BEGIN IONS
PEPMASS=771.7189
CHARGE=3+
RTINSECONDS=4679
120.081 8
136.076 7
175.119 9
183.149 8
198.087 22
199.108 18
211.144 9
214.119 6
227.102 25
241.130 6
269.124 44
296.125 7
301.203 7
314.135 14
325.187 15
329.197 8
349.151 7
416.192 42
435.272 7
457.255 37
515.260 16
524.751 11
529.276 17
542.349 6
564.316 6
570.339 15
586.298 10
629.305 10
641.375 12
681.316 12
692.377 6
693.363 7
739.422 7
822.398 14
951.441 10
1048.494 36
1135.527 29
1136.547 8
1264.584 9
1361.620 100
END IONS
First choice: [+43.0058]-GPAFVNPLIPESPEEEELFR
Match confidence: near certain
Runners-up: nothing close
Mods: carbamylation on the N-terminus
Theoretical neutral mass: 2312.1325 Da
Mass error: +1.0 ppm
Measured neutral mass: 2312.135 Da
Stretches of unproven order: G1-P2, P7-I9, P10-E11, L18-F19
Annotation: 120.081: F immonium, 175.119: y1, 183.149: PL-CO internal, 198.087: b2, 199.108: PE-CO internal, 211.144: PL internal, 214.119: VN internal, 227.102: PE internal, 241.130: a3, 269.124: b3, 296.125: PES-H2O internal, 314.135: PES internal, 325.187: NPL internal, 416.192: b4, 435.272: y3, 515.260: b5, 524.751: y8++, 529.276: PAFVN internal, 564.316: y4, 629.305: b6, 681.316: y11++, 822.398: y6, 951.441: y7, 1048.494: y8, 1135.527: y9, 1361.620: y11

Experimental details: The sample analysed here came from Homo sapiens. The digest was prepared with trypsin. Method used for fragmentation: HCD.